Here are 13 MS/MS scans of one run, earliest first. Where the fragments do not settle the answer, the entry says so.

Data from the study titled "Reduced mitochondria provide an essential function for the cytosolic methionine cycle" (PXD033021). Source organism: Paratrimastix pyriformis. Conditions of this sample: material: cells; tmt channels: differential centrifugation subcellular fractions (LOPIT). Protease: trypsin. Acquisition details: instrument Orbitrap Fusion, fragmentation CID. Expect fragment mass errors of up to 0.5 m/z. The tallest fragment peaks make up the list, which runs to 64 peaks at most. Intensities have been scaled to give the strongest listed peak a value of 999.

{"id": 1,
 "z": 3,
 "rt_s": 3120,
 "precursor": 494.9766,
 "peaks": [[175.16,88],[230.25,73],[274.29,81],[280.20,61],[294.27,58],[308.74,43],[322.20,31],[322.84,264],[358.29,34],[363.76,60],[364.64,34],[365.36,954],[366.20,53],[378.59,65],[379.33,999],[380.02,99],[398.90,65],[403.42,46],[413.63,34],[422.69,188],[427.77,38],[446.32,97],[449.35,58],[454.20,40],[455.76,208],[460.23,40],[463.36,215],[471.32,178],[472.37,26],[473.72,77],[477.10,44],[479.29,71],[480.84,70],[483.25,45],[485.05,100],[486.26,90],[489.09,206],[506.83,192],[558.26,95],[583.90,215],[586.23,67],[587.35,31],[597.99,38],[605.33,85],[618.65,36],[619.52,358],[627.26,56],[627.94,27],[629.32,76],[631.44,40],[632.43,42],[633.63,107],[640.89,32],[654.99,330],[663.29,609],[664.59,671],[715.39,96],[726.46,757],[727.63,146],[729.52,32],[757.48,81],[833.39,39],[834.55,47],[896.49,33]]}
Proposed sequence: [+229.1629]-K[+229.1629]GLPASPGAAR [0.99]
Mass error: -0.3 ppm | Cleavages seen: 9 of 10 | Cleavage: one end was not made by the enzyme
What each peak is: 175.16: y1 | 471.32: y5 | 558.26: y6 | 629.32: y7 | 726.46: y8 | 363.76: y8^2 | 896.49: y10 | 322.84: b2^2 | 757.48: b3 | 379.33: b3^2 | 463.36: b5^2 | 506.83: b6^2 | 583.90: b8^2 | 619.52: b9^2 | 654.99: b10^2 | 729.52: a3 | 489.09: p-H2O^3 | 472.37: y5+i | 727.63: y8+i

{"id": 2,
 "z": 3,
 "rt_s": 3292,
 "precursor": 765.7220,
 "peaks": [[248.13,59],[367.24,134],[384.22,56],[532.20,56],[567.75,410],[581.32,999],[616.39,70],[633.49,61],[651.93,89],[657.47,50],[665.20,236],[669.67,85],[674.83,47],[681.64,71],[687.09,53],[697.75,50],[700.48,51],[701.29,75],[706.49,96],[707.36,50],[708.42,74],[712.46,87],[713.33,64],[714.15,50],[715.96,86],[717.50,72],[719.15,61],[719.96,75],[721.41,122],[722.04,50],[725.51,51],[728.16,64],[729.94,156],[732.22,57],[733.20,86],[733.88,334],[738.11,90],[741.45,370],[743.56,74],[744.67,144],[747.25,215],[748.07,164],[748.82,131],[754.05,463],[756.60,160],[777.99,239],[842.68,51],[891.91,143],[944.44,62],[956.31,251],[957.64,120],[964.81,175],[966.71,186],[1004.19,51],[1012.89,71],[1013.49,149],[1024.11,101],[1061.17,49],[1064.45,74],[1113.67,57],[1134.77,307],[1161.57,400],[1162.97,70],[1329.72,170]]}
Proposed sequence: [+229.1629]-QPAGSAPQPAPPTSASGSASGSR [0.90]
Mass error: -0.5 ppm | Cleavages seen: 6 of 22
What each peak is: 708.42: y8 | 1064.45: y12 | 1161.57: y13 | 581.32: y13^2 | 1329.72: y15 | 777.99: y17^2 | 741.45: b6 | 966.71: b8 | 1134.77: b10 | 616.39: b11^2 | 1061.17: b22^2 | 706.49: b13-H2O^2 | 665.20: b12^2 or y15^2

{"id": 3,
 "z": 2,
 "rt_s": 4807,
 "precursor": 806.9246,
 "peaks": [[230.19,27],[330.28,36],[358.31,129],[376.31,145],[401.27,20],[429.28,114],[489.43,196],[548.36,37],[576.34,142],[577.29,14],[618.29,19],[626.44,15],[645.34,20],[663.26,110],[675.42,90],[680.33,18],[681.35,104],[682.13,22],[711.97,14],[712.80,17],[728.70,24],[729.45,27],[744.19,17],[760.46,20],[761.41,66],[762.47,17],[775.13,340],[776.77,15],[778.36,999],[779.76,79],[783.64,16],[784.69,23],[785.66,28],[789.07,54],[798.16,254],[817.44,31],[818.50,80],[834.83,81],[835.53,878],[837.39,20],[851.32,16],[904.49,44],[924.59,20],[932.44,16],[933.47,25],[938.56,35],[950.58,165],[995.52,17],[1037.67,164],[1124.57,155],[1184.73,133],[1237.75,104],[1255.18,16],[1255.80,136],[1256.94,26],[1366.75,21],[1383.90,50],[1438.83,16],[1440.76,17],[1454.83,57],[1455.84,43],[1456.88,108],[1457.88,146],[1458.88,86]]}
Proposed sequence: [+229.1629]-QAFSN[+0.9840]C[+57.0215]GEIK[+229.1629] [0.99]
Mass error: +0.9 ppm | Cleavages seen: 9 of 9
What each peak is: 376.31: y1 | 489.43: y2 | 675.42: y4 | 835.53: y5 | 950.58: y6 | 1037.67: y7 | 1184.73: y8 | 1255.80: y9 | 358.31: b1 | 429.28: b2 | 576.34: b3 | 663.26: b4 | 778.36: b5 | 938.56: b6 | 995.52: b7 | 1124.57: b8 | 817.44: y5-H2O | 818.50: y5-NH3 | 933.47: y6-NH3 | 761.41: b5-NH3 | 330.28: a1 | 401.27: a2 | 548.36: a3 | 1237.75: b9 or y9-H2O | 798.16: p-H2O^2 | 577.29: b3+i | 762.47: b5-NH3+i | 1256.94: y9+i

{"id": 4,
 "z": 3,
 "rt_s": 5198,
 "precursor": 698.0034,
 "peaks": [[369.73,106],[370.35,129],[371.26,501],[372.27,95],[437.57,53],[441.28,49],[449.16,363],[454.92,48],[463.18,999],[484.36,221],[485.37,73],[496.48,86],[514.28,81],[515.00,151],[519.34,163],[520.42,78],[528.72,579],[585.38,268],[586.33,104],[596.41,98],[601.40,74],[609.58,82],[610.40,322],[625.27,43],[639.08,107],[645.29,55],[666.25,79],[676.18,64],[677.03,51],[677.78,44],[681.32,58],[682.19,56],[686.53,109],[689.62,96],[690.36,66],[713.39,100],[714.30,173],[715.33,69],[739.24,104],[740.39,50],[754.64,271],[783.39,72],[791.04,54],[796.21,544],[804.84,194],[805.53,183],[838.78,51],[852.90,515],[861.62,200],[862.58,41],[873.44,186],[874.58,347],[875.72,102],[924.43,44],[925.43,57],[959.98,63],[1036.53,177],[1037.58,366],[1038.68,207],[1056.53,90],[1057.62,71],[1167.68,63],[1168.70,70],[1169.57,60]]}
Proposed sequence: [+229.1629]-Q[+0.9840]HENWMYC[+57.0215]QTLPVR [0.90]; alternatively [+229.1629]-QHEN[+0.9840]WMYC[+57.0215]QTLPVR [0.05]
Mass error: +0.7 ppm | Cleavages seen: 9 of 13
What each peak is (best match): 371.26: y3 | 484.36: y4 | 585.38: y5 | 713.39: y6 | 873.44: y7 | 1036.53: y8 | 1167.68: y9 | 625.27: b3 | 739.24: b4 | 370.35: b4^2 | 925.43: b5 | 463.18: b5^2 | 1056.53: b6 | 528.72: b6^2 | 610.40: b7^2 | 690.36: b8^2 | 754.64: b9^2 | 804.84: b10^2 | 861.62: b11^2 | 601.40: b7-H2O^2 | 681.32: b8-H2O^2 | 372.27: y3+i | 485.37: y4+i | 586.33: y5+i | 740.39: b4+i | 1057.62: b6+i

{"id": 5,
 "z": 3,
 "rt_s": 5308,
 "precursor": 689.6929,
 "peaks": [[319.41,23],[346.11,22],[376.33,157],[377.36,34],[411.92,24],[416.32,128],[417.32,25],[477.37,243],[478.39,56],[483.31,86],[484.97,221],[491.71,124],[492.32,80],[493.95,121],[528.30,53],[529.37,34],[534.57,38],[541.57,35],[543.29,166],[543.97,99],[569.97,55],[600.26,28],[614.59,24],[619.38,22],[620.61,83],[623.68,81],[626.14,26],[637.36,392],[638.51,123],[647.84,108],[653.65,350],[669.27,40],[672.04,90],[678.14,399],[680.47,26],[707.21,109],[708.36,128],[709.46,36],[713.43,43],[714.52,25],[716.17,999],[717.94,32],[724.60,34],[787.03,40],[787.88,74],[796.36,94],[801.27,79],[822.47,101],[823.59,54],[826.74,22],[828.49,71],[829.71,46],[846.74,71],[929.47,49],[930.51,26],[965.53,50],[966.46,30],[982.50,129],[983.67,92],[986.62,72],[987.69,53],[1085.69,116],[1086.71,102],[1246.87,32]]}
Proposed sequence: [+229.1629]-SVPSLDTGVC[+57.0215]NAC[+57.0215]TK[+229.1629] [0.99]
Mass error: +1.3 ppm | Cleavages seen: 12 of 14 | Cleavage: one end was not made by the enzyme
What each peak is: 376.33: y1 | 477.37: y2 | 637.36: y3 | 708.36: y4 | 822.47: y5 | 982.50: y6 | 491.71: y6^2 | 569.97: y8^2 | 620.61: y9^2 | 678.14: y10^2 | 416.32: b2 | 600.26: b4 | 713.43: b5 | 828.49: b6 | 929.47: b7 | 986.62: b8 | 493.95: b8^2 | 1085.69: b9 | 543.29: b9^2 | 623.68: b10^2 | 680.47: b11^2 | 716.17: b12^2 | 796.36: b13^2 | 619.38: y3-H2O | 965.53: y6-NH3 | 484.97: b8-H2O^2 | 787.03: b13-H2O^2 | 377.36: y1+i | 417.32: b2+i | 478.39: y2+i | 638.51: y3+i | 709.46: y4+i | 714.52: b5+i | 823.59: y5+i | 930.51: b7+i | 966.46: y6-NH3+i | 983.67: y6+i | 987.69: b8+i

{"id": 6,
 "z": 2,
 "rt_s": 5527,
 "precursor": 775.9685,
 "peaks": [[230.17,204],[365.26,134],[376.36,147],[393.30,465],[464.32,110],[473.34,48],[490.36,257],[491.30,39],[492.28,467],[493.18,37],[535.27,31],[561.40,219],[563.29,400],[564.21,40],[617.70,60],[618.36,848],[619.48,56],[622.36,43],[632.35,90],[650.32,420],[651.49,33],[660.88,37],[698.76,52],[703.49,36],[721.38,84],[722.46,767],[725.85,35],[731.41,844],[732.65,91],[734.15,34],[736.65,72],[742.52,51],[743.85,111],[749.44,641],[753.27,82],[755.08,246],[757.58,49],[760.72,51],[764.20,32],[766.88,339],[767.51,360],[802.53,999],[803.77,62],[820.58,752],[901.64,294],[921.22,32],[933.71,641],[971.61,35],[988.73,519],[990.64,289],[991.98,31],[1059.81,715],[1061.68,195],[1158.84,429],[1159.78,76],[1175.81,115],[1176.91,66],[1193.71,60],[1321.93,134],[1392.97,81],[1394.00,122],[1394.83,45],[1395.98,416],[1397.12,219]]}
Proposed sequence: [+229.1629]-YVASVALGANK[+229.1629] [0.99]
Mass error: -0.6 ppm | Cleavages seen: 10 of 10 | Cleavage: one end was not made by the enzyme
What each peak is: 376.36: y1 | 490.36: y2 | 561.40: y3 | 618.36: y4 | 731.41: y5 | 802.53: y6 | 901.64: y7 | 988.73: y8 | 1059.81: y9 | 1158.84: y10 | 393.30: b1 | 492.28: b2 | 563.29: b3 | 650.32: b4 | 749.44: b5 | 820.58: b6 | 933.71: b7 | 990.64: b8 | 1061.68: b9 | 1175.81: b10 | 473.34: y2-NH3 | 971.61: y8-NH3 | 632.35: b4-H2O | 365.26: a1 | 464.32: a2 | 535.27: a3 | 622.36: a4 | 766.88: p-H2O^2 | 491.30: y2+i | 493.18: b2+i | 564.21: b3+i | 619.48: y4+i | 651.49: b4+i | 1159.78: y10+i | 1176.91: b10+i

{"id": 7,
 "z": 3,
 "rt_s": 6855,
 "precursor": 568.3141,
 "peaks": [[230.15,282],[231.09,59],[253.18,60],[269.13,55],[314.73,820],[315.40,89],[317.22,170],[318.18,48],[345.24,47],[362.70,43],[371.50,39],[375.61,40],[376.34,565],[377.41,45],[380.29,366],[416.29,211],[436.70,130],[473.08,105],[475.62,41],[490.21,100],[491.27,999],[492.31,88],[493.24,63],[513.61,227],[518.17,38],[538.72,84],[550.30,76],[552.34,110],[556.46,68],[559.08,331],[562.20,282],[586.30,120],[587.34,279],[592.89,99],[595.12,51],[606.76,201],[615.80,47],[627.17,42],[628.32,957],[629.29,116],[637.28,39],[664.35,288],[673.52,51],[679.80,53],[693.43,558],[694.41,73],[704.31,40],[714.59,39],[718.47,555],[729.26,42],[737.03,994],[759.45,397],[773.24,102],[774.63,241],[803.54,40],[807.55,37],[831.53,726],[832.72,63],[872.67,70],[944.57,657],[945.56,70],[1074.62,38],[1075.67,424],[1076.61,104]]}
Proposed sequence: [+229.1629]-DLEMLLMHN[+0.9840]K[+229.1629] [0.99]
Mass error: +0.3 ppm | Cleavages seen: 8 of 9
What each peak is: 376.34: y1 | 491.27: y2 | 628.32: y3 | 314.73: y3^2 | 759.45: y4 | 380.29: y4^2 | 872.67: y5 | 436.70: y5^2 | 559.08: y7^2 | 345.24: b1 | 587.34: b3 | 718.47: b4 | 831.53: b5 | 416.29: b5^2 | 944.57: b6 | 473.08: b6^2 | 1075.67: b7 | 538.72: b7^2 | 606.76: b8^2 | 664.35: b9^2 | 317.22: a1 | 377.41: y1+i | 492.31: y2+i | 629.29: y3+i | 832.72: b5+i | 945.56: b6+i | 1076.61: b7+i

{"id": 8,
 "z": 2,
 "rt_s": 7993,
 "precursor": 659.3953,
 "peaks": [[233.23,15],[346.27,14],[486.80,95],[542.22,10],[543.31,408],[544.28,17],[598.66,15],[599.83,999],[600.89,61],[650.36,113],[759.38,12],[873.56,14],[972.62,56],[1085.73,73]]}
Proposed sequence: [+229.1629]-TIESVNVLIT [0.90]
Mass error: +0.5 ppm | Cleavages seen: 3 of 9 | Cleavage: one end was not made by the enzyme
What each peak is: 233.23: y2 | 346.27: y3 | 873.56: b6 | 972.62: b7 | 486.80: b7^2 | 1085.73: b8 | 650.36: p-H2O^2

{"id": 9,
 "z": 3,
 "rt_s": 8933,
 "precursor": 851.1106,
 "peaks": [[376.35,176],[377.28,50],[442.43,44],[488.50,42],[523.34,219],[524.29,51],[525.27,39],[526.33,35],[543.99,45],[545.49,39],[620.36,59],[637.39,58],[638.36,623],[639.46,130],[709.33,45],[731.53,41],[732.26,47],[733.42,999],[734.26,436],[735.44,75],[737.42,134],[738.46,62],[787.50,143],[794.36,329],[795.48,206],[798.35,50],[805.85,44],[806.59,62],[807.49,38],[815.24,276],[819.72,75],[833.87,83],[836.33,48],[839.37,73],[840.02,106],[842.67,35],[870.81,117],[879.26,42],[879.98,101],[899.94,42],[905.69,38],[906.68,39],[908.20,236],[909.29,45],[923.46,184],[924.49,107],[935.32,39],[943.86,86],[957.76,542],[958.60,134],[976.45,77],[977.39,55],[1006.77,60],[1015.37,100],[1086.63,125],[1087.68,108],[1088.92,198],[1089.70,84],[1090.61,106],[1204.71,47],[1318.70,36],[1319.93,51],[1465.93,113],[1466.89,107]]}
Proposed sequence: [+229.1629]-FQTQIELDNFYEGVDFK[+229.1629] [0.99]
Mass error: +2.0 ppm | Cleavages seen: 10 of 16 | Cleavage: one end was not made by the enzyme
What each peak is: 376.35: y1 | 523.34: y2 | 638.36: y3 | 737.42: y4 | 794.36: y5 | 923.46: y6 | 1086.63: y7 | 543.99: y7^2 | 976.45: b6 | 1204.71: b8 | 1318.70: b9 | 1465.93: b10 | 733.42: b10^2 | 815.24: b11^2 | 908.20: b13^2 | 957.76: b14^2 | 1088.92: b16^2 | 620.36: y3-H2O | 805.85: b11-H2O^2 | 524.29: y2+i | 639.46: y3+i | 738.46: y4+i | 795.48: y5+i | 924.49: y6+i | 977.39: b6+i | 1087.68: y7+i | 1466.89: b10+i

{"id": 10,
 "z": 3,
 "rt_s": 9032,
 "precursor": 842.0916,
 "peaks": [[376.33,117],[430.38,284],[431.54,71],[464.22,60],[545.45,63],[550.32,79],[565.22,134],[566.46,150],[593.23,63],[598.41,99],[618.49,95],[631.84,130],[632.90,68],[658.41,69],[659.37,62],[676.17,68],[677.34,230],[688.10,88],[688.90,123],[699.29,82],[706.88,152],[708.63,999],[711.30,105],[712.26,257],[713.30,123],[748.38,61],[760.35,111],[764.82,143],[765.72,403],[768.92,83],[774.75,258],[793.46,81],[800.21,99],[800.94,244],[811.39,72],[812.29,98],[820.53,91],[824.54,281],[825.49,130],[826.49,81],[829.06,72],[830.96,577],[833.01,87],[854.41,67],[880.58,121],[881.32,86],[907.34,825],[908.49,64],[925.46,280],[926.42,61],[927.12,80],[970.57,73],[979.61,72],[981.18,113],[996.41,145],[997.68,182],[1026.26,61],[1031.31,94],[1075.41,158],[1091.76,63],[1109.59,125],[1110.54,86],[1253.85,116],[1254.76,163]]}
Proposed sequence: [+229.1629]-GTSLGDPIEMNALANVFTDSSR [0.90]
Mass error: +2.0 ppm | Cleavages seen: 9 of 21 | Cleavage: one end was not made by the enzyme
What each peak is: 464.22: y4 | 565.22: y5 | 712.26: y6 | 811.39: y7 | 925.46: y8 | 996.41: y9 | 1109.59: y10 | 760.35: b6 | 970.57: b8 | 708.63: b12^2 | 764.82: b13^2 | 907.34: b16^2 | 1031.31: b18^2 | 699.29: b12-H2O^2 | 926.42: y8+i | 1110.54: y10+i

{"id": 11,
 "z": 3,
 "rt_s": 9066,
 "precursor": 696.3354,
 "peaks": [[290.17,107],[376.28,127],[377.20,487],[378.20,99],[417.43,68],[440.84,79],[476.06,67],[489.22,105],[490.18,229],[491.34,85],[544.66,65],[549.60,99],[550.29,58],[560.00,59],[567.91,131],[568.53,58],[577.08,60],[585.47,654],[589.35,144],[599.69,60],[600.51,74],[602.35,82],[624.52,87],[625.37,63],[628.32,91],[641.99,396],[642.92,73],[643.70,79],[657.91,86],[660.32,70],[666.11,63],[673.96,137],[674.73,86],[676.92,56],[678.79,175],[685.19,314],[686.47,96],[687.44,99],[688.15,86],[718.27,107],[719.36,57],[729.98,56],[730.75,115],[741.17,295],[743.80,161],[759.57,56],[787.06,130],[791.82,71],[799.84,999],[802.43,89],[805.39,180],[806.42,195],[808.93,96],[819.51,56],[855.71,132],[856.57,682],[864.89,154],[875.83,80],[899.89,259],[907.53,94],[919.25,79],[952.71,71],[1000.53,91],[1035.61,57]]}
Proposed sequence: [+229.1629]-C[+57.0215]GSC[+57.0215]WAFALSEVLSDR [0.90]
Mass error: +1.4 ppm | Cleavages seen: 7 of 15 | Cleavage: one end was not made by the enzyme
What each peak is: 290.17: y2 | 377.20: y3 | 490.18: y4 | 589.35: y5 | 718.27: y6 | 805.39: y7 | 585.47: b8^2 | 641.99: b9^2 | 685.19: b10^2 | 799.84: b12^2 | 899.89: b14^2 | 378.20: y3+i | 491.34: y4+i | 719.36: y6+i

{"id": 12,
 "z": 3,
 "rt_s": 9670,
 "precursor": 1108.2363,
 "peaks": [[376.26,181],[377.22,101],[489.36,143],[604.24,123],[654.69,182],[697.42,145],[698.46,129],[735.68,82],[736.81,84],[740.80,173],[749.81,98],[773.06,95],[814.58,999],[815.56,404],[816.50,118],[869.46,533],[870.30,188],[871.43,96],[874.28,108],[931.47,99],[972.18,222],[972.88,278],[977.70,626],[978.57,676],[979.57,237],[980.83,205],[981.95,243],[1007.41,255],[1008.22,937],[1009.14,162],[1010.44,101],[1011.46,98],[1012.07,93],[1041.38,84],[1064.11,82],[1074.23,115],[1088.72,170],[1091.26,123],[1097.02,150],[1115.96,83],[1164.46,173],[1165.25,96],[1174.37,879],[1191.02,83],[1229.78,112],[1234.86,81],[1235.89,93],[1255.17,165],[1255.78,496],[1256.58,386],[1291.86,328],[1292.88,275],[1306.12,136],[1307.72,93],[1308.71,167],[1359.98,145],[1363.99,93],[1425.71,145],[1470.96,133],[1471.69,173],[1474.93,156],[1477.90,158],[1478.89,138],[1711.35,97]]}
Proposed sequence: [+229.1629]-EYAFEPNNLYFELTAGQ[+0.9840]QYPIEVK[+229.1629] [0.35]; alternatively [+229.1629]-EYAFEPNNLYFELTAGQQ[+0.9840]YPIEVK[+229.1629] [0.30]; alternatively [+229.1629]-EYAFEPNN[+0.9840]LYFELTAGQQYPIEVK[+229.1629] [0.10]; alternatively [+229.1629]-EYAFEPN[+0.9840]NLYFELTAGQQYPIEVK[+229.1629] [0.10]
What each peak is (best match): 376.26: y1 | 604.24: y3 | 814.58: y5 | 977.70: y6 | 489.36: y6^2 | 1234.86: y8 | 1291.86: y9 | 869.46: b5 | 1307.72: b9 | 1470.96: b10 | 874.28: b12^2 | 1255.17: b19^2 | 1088.72: y7-NH3 | 972.18: b14-H2O^2 | 815.56: y5+i | 870.30: b5+i | 1292.88: y9+i

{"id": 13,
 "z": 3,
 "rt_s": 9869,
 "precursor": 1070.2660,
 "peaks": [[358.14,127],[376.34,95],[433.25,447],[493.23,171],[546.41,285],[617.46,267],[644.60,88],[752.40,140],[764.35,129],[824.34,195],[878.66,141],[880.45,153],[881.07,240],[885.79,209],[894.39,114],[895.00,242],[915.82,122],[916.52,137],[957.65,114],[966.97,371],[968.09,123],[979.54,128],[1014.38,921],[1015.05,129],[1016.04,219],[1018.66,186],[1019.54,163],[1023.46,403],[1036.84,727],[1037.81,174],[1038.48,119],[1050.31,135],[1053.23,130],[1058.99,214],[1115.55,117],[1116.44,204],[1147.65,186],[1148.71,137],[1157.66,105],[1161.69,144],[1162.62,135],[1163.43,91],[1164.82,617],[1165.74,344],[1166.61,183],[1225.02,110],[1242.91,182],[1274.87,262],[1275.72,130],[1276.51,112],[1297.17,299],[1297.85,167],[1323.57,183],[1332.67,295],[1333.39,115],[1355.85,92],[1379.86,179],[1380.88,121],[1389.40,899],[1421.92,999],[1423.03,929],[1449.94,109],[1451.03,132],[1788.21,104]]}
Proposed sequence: [+229.1629]-QPTAW[+3.9949]TGSVLFPQIATLQGTNFALGK[+229.1629] [0.80]; alternatively anything else [0.20]
What each peak is: 376.34: y1 | 433.25: y2 | 546.41: y3 | 617.46: y4 | 878.66: y6 | 979.54: y7 | 1036.84: y8 | 1164.82: y9 | 1449.94: y12 | 1788.21: y15 | 895.00: y15^2 | 1161.69: b9 | 1274.87: b10 | 1421.92: b11 | 824.34: b13^2 | 966.97: b16^2 | 1023.46: b17^2 | 1297.17: b22^2 | 1332.67: b23^2 | 1018.66: y8-H2O | 885.79: y15-H2O^2 | 1014.38: b17-H2O^2 | 1323.57: b23-H2O^2 | 1379.86: b24-H2O^2 | 957.65: b7-H2O or b16-H2O^2 | 1037.81: y8+i | 1165.74: y9+i | 1275.72: b10+i | 1423.03: b11+i